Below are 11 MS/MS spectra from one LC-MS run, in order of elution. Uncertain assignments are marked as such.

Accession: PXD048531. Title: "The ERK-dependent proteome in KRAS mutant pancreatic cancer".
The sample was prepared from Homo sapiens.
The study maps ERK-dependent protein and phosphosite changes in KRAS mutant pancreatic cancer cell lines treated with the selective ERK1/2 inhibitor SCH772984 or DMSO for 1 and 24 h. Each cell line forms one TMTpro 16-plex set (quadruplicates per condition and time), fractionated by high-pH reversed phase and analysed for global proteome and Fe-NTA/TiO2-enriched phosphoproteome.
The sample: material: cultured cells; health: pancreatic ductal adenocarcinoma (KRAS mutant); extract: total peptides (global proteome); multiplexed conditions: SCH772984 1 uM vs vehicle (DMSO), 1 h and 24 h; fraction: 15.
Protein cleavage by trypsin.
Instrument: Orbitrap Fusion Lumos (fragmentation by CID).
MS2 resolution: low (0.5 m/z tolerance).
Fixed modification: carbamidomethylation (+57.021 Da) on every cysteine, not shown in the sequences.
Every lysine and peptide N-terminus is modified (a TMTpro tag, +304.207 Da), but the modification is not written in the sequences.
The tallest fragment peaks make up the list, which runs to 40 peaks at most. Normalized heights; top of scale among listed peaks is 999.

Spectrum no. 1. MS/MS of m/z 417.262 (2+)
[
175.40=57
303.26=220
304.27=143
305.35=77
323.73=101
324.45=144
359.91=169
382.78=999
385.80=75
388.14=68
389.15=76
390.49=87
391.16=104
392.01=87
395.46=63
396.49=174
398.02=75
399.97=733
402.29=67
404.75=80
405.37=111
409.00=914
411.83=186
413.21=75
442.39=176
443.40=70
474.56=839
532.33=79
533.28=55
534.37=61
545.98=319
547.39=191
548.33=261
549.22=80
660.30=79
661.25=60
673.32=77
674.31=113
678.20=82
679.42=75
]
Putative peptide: unknown

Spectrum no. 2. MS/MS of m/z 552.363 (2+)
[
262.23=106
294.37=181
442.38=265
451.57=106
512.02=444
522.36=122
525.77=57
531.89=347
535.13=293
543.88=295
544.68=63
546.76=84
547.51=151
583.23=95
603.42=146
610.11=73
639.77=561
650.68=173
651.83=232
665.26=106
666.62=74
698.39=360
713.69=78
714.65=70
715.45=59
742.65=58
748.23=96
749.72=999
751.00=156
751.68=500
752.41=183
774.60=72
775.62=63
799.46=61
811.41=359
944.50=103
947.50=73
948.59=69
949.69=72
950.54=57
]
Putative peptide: none found

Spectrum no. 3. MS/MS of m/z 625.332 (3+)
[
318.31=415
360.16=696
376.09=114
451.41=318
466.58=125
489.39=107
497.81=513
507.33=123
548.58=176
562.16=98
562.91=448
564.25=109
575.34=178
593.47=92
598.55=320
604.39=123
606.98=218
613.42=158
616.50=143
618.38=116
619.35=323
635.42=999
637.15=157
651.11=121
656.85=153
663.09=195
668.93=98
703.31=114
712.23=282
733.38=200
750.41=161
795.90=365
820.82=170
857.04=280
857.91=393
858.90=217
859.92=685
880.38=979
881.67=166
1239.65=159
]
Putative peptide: ADIEM[Oxidation]PFDPSK, 0.90
Molecular formula: C71[13C]14H134N14[15N]4O26S
Bonds covered: 8 of 10
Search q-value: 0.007
Taxon: Homo sapiens
Stretches of unproven order: A1-I3
Matched peaks:
y3++: 318.31
y1: 451.41
b6++: 489.39
y6++: 497.81
b7++: 562.91
b3: 604.39
y3-NH3: 618.38
prec-H2O+++: 619.35
y3: 635.42
b9++: 668.93
b10-H2O++: 703.31
b10++: 712.23
b4: 733.38
y4: 750.41
b5: 880.38
b8: 1239.65

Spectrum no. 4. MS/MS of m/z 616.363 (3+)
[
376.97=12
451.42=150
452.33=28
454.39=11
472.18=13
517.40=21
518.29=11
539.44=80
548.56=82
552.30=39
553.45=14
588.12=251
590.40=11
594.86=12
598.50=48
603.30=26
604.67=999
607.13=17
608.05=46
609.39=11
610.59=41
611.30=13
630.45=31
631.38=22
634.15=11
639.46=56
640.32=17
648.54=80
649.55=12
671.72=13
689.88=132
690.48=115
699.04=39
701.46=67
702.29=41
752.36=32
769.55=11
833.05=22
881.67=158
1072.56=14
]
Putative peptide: FTVNETVLSTK, 0.98
Molecular formula: C71[13C]14H141N15[15N]4O25
Bonds covered: 5 of 10
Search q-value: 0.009
Taxon: Homo sapiens
Stretches of unproven order: F1-V3, N4-V7
Matched peaks:
y1: 451.42
b7-H2O++: 539.44
b7++: 548.56
y2: 552.30
y8++: 598.50
b8++: 604.67
prec-H2O+++: 610.59
y4: 752.36

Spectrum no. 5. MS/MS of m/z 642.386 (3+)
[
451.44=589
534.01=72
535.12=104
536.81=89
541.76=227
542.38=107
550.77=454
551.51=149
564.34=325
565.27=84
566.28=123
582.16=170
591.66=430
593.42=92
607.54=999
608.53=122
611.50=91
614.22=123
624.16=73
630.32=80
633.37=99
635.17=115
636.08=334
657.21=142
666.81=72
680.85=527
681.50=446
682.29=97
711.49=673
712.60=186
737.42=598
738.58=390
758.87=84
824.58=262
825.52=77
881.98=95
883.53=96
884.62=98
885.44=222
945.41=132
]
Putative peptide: no confident match

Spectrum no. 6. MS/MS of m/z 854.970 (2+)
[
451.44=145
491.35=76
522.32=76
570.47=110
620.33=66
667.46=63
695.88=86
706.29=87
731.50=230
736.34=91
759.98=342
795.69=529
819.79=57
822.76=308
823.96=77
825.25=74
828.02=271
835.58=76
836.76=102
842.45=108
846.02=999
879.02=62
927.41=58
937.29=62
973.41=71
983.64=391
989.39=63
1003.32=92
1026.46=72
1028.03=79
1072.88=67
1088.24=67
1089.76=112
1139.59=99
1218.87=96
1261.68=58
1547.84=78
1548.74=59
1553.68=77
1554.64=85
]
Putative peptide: WEYGSVLPNALR, 0.55
Matched peaks:
b1: 491.35
y5: 570.47
b2: 620.33
b4-H2O: 822.76
b4-H2O iso1: 823.96
prec-H2O++: 846.02
b5: 927.41
b6: 1026.46
y10-NH3: 1072.88
y10: 1089.76
b7: 1139.59
y11: 1218.87

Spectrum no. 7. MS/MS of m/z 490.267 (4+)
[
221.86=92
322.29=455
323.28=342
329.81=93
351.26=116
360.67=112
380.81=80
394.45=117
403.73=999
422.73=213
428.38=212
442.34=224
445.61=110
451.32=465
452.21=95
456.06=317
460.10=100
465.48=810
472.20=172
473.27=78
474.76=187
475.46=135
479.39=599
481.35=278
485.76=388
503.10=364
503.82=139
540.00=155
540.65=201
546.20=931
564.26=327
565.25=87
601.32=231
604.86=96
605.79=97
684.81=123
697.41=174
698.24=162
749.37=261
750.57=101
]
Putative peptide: HYHVHTNAENK, 0.25
Matched peaks:
b1++: 221.86
b1: 442.34
y1: 451.32
y1 iso1: 452.21
b9+++: 465.48
prec-H2O++++: 485.76
b6++: 540.65
b9++: 697.41

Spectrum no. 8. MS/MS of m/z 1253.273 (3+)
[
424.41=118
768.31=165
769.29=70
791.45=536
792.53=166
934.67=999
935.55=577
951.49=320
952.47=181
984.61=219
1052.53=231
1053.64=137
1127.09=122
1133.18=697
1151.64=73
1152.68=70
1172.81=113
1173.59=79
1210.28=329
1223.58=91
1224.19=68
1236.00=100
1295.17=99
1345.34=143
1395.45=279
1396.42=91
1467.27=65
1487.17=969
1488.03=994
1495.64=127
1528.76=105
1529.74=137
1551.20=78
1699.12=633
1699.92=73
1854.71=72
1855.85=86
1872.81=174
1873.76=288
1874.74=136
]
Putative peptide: unidentified

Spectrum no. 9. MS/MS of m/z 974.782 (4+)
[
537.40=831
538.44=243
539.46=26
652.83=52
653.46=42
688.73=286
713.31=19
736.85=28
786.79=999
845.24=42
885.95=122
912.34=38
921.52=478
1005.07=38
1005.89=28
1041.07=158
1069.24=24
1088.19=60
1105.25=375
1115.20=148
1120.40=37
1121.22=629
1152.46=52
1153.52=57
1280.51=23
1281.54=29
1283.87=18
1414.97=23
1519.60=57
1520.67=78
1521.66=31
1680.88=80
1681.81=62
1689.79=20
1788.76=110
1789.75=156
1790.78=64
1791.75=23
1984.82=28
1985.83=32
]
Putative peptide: KPAAGLSAAPVPTAPAAGAPLM[Oxidation]DFGNDFVPPAPR, 0.90
Molecular formula: C165[13C]14H281N41[15N]4O49S
Bonds covered: 11 of 33
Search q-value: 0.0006
Taxon: Homo sapiens
Stretches of unproven order: K1-A8, P10-V11, P12-T13, P15-A16, L21-V29, P30-R34
Matched peaks:
y5: 537.40
y5 iso1: 538.44
b8++: 652.83
b9++: 688.73
b11++: 786.79
y15++: 845.24
b13++: 885.95
b14++: 921.52
b16++: 1005.07
b17++: 1041.07
b18++: 1069.24
b20++: 1153.52
b29++: 1680.88

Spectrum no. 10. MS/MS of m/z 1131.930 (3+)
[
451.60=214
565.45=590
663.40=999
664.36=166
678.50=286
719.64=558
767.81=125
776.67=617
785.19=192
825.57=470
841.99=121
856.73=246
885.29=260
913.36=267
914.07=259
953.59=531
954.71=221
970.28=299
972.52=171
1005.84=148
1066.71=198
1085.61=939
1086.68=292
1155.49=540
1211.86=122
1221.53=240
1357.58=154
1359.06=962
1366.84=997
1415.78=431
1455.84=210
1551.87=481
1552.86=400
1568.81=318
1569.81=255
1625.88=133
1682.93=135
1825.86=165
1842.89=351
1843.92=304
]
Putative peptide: ETQPPDLPTTALGGCPSDWIQFLNK, 0.99
Molecular formula: C140[13C]14H239N33[15N]4O46S
Bonds covered: 14 of 24
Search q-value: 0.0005
Taxon: Homo sapiens
Stretches of unproven order: E1-Q3, P4-D6, P8-T10, P16-W19, N24-K25
Matched peaks:
y2: 565.45
b3: 663.40
b3 iso1: 664.36
y3: 678.50
y10++: 776.67
b12++: 785.19
y4: 825.57
b14++: 841.99
y11++: 856.73
y12++: 885.29
y13++ or b15-H2O++: 913.36
y5: 953.59
y5 iso1: 954.71
y14++: 970.28
b6: 972.52
y15++: 1005.84
y6: 1066.71
b7: 1085.61
b7 iso1: 1086.68
y18++ or b19-H2O++: 1155.49
y19++: 1211.86
b20++: 1221.53
b22++: 1359.06
b11: 1455.84
y10: 1551.87
y10 iso1: 1552.86
b12: 1568.81
b12 iso1: 1569.81
b13: 1625.88
b14: 1682.93
y13: 1825.86
b15: 1842.89
b15 iso1: 1843.92

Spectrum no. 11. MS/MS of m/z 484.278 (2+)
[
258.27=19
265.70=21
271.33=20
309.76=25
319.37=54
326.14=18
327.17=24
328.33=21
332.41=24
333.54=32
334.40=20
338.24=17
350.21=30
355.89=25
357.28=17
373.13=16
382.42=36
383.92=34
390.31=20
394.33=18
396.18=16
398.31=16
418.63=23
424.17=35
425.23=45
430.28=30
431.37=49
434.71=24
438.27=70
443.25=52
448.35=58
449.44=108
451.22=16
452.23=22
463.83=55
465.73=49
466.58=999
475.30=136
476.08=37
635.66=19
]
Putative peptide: unidentified